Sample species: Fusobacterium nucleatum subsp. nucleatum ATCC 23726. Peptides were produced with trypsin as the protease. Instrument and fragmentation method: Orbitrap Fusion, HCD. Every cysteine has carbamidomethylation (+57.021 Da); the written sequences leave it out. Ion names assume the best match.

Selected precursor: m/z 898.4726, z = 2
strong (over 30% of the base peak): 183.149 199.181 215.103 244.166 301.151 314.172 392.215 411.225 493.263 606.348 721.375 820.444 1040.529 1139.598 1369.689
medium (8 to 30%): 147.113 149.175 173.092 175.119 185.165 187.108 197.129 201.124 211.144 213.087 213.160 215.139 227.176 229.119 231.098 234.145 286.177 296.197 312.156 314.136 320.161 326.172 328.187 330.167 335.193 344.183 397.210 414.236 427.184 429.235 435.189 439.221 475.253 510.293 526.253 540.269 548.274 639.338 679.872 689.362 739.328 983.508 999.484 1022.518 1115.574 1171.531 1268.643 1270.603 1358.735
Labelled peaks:
y10 1040.529
b3 314.172
y5 493.263
b2 215.103
y7 721.375
y4 392.215
y6 606.348
y11 1139.598
y13 1369.689
y8 820.444
internal-LT 215.139
internal-TE 231.098
y1 147.113
internal-TEV 330.167
a2 187.108
y2 234.145
y12 1268.643
y9 983.508
internal-VL 213.160
internal-GYVD 435.189
internal-LT-H2O 197.129
internal-LTE-H2O 326.172
internal-VL-CO 185.165
internal-EV-CO 201.124
internal-DVLT 429.235
b6-H2O 639.338
internal-DVL 328.187
internal-EV 229.119
y5-H2O 475.253
y10-H2O 1022.518
a3 286.177
y3 335.193
internal-VGY 320.161
internal-TEV-H2O 312.156
internal-TE-H2O 213.087
internal-LTE 344.183
b5-H2O 510.293
Top hit: VDVLTEVGYVDITGTSK
How sure: 99%
Alternative assignments: none
Formula: C79H130N18O29
Precursor mass error: +3.1 ppm
Matched intensity: 66%
Backbone bonds with an ion: 15 of 16
Taxon: Fusobacterium nucleatum
Order taken from the database: V1-D2
Likely co-fragmented peptide: TAQILVGDFLGNEYEK (2+, m/z 898.96): b2 173.092, b3 301.151, b4 414.236, y3 439.221, y6 739.328, y8 999.484, y10 1171.531, y11 1270.603